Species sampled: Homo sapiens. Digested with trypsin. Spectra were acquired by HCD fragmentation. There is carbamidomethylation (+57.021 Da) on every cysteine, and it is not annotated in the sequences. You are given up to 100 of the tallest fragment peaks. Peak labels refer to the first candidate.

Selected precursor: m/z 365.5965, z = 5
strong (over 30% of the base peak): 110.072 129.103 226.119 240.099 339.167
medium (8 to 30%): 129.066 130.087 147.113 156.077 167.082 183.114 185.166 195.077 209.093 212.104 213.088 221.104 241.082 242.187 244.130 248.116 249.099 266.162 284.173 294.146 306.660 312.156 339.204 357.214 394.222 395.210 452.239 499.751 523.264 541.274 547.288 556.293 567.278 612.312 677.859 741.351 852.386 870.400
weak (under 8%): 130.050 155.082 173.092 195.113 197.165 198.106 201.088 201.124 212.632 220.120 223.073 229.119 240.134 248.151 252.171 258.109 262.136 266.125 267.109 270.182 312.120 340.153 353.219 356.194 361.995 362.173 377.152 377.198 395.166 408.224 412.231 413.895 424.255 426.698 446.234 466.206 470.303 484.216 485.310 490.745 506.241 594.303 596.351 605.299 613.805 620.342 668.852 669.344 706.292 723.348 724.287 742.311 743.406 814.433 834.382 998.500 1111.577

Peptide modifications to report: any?
No, none to report.

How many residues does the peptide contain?
Length: 15 residues.

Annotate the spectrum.
147.113 y1
284.173 y2
412.231 y3
541.274 y4
612.312 y5
306.660 y5²⁺
741.351 y6
870.400 y7
998.500 y8
499.751 y8²⁺
1111.577 y9
556.293 y9²⁺
620.342 y10²⁺
413.895 y10³⁺
677.859 y11²⁺
452.239 y11³⁺
258.109 b2
129.103 y1-H2O
130.087 y1-NH3
266.162 y2-H2O
394.222 y3-H2O
395.210 y3-NH3
198.106 y3-NH3²⁺
523.264 y4-H2O
262.136 y4-H2O²⁺
594.303 y5-H2O
723.348 y6-H2O
362.173 y6-H2O²⁺
852.386 y7-H2O
426.698 y7-H2O²⁺
490.745 y8-H2O²⁺
547.288 y9-H2O²⁺
668.852 y11-H2O²⁺
669.344 y11-NH3²⁺
240.099 b2-H2O
241.082 b2-NH3
339.167 b3-H2O
340.153 b3-NH3
567.278 b5-H2O
361.995 p-H2O⁵⁺
173.092 internal EA-CO
201.088 internal EA
201.124 internal EV-CO
229.119 internal EV
242.187 internal KL
244.130 internal DK
266.125 internal QH
357.214 internal IDK
395.166 internal EQH
466.206 internal AEQH
485.310 internal DKLK
110.072 imm. H

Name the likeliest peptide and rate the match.
QEVIDKLKEEAEQHK
Assignment confidence: 0.99

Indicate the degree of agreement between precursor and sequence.
Taking 365.5958 as the calculated m/z, the error equals +2.0 ppm.